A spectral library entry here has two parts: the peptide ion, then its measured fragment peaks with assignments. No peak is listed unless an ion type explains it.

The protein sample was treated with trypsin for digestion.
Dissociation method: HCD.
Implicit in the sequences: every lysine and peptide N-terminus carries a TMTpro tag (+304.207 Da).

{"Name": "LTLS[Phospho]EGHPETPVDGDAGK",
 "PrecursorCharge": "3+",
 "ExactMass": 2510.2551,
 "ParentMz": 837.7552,
 "peak_mz": [110.071, 199.106, 227.101, 305.212, 310.138, 328.148, 418.296, 451.317, 508.338, 512.788, 519.343, 531.788, 579.375, 625.835, 626.336, 632.426, 676.358, 676.860, 686.354, 694.402, 695.358, 695.861, 701.448, 751.422, 799.426, 805.095, 830.489, 866.448, 887.510, 1024.568, 1062.568, 1163.613, 1164.617, 1389.709, 1390.711],
 "intensity": [66, 14, 34, 38, 14, 40, 40, 88, 50, 52, 20, 26, 78, 42, 46, 17, 30, 31, 15, 16, 19, 22, 22, 87, 41, 21, 35, 67, 64, 87, 100, 17, 23, 26, 36],
 "label": ["Imm-H", "internal TP", "internal PE", "whole tag", "internal PET-H2O", "internal PET", "b1", "y1", "y2", "b7-H3PO4 2+", "b2", "y8 2+", "y3", "b9-H3PO4 2+", "b9-H3PO4 2+ isotope", "b3", "b10-H3PO4 2+", "b10-H3PO4 2+ isotope", "y11-H2O 2+", "y4", "y11 2+", "y11 2+ isotope", "b4-H3PO4", "y5", "b4", "p-H3PO4 3+", "b5-H3PO4", "y6", "b6-H3PO4", "b7-H3PO4", "y8", "y9", "y9 isotope", "y11", "y11 isotope"]}
Confidence in the match: almost certain